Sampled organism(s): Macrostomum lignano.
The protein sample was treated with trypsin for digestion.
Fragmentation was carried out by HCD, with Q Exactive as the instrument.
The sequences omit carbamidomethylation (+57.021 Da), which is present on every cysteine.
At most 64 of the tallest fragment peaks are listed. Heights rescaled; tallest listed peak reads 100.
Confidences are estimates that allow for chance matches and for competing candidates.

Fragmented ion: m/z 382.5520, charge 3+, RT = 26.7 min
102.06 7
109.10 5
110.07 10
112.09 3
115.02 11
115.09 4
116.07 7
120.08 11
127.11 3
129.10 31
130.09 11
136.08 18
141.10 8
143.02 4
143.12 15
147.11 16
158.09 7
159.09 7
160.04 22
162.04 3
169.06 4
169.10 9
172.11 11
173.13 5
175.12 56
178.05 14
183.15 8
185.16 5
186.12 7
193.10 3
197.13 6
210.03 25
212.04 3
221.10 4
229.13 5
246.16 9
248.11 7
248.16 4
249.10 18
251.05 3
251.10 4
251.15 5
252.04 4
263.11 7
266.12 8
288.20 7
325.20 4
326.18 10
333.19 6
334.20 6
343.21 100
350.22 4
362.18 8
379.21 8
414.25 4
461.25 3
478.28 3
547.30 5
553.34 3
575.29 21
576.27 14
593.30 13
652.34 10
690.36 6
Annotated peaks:
175.12 → y1 +R
246.16 → y2 +A
343.21 → y3 +P
172.11 → y3^2+
553.34 → y5 +PI
266.12 → b2 +QH
379.21 → b3 +L
478.28 → b4 +V
593.30 → b5 +D
690.36 → b6 +P
158.09 → y1-17
229.13 → y2-17
325.20 → y3-18
326.18 → y3-17
248.11 → b2-18
249.10 → b2-17
362.18 → b3-17
461.25 → b4-17
575.29 → b5-18
576.27 → b5-17
141.10 → int(PA-28)
169.10 → int(PA)
251.15 → int(HL)
350.22 → int(HLV)
110.07 → H immonium
112.09 → R-17 immonium
Likeliest peptide: QHLVDPIPAR (99%)
Modified residues: none
Formula: C51H84N16O14
Calculated monoisotopic mass: 1144.6353 Da
Precursor error: -1.0 ppm
Share of listed intensity explained: 53%
Cleavages seen: 8 of 9
Protein: Sm domain-containing protein (BOX15_Mlig003684g1, A0A267EZA0)
Position in protein: 406-415
Organism: Macrostomum lignano
Neutral mass: 1144.634 Da
Stretches of unproven order: Q1-H2